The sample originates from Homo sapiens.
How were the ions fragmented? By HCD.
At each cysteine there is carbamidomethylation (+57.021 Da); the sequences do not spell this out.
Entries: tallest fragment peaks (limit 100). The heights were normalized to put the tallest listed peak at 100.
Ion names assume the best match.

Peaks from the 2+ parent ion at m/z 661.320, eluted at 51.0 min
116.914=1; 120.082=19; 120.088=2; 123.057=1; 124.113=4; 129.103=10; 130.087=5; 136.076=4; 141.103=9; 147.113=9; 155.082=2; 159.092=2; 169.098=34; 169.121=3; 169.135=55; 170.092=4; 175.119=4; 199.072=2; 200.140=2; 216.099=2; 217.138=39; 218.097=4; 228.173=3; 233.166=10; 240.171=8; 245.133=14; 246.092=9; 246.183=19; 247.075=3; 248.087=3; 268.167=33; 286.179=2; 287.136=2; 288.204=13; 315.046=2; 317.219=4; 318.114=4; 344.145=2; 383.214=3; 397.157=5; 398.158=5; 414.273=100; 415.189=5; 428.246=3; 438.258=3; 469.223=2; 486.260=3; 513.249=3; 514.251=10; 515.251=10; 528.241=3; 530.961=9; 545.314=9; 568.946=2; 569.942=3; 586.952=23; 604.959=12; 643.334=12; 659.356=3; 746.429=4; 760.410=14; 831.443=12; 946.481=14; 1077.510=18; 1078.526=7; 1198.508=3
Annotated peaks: {"129.103": "y1-H2O", "130.087": "y1-NH3", "141.103": "int. PA-CO", "147.113": "y1", "169.098": "int. PA", "216.099": "int. TN", "217.138": "a2", "218.097": "int. NM-CO", "228.173": "y2-H2O", "245.133": "b2", "246.092": "int. NM", "246.183": "y2", "247.075": "int. MD", "268.167": "int. PAV", "287.136": "int. ATN", "317.219": "y3", "318.114": "int. MDA", "414.273": "y4", "545.314": "y5", "659.356": "y6", "760.410": "y7", "831.443": "y8", "946.481": "y9", "1077.510": "y10"}
Proposed sequence: LMMDATNMPAVK [high, 99%]
PTMs: none; Molecular formula: C55H96N14O17S3; Backbone bonds with an ion: 10 of 11; Protein match: Squalene synthase (FDFT1, P37268); Location: 324-335; Observed mass: 1320.625 Da